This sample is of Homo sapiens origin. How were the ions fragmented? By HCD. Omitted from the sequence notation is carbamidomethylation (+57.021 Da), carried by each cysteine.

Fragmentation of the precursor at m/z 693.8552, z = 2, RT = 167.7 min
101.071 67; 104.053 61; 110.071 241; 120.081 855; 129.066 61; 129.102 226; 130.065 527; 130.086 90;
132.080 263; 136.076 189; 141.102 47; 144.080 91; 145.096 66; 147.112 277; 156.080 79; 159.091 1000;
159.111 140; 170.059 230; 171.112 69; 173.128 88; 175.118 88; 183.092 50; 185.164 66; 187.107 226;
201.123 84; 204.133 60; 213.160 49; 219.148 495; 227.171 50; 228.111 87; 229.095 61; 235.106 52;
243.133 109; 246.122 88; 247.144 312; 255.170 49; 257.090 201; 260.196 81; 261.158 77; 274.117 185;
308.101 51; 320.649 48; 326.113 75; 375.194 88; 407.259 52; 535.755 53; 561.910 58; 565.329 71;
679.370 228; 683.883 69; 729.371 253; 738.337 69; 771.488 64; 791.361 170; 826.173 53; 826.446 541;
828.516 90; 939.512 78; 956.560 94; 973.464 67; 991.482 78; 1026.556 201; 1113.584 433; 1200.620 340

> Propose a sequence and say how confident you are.
WSSSLFNTGFLK
Estimated confidence: 0.99
Lower-ranked matches: n/a

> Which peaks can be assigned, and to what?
[(120.081, "F immonium"), (129.102, "y1-H2O"), (130.086, "y1-NH3"), (147.112, "y1"), (159.091, "W immonium"), (173.128, "int. SL-CO"), (201.123, "int. SL"), (246.122, "a2"), (260.196, "y2"), (261.158, "int. LF"), (274.117, "b2"), (407.259, "y3"), (565.329, "y5"), (679.370, "y6"), (826.446, "y7"), (939.512, "y8"), (1026.556, "y9"), (1113.584, "y10"), (1200.620, "y11")]

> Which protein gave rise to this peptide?
tRNA (guanine(27)-N(2))-dimethyltransferase (TRMT1L, Q7Z2T5), residues 531 to 542.

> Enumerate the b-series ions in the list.
b2.

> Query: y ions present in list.
y1, y2, y3, y5, y6, y7, y8, y9, y10 and y11.

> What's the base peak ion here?
The m/z 159.091 peak is W immonium, meaning the immonium ion of tryptophan.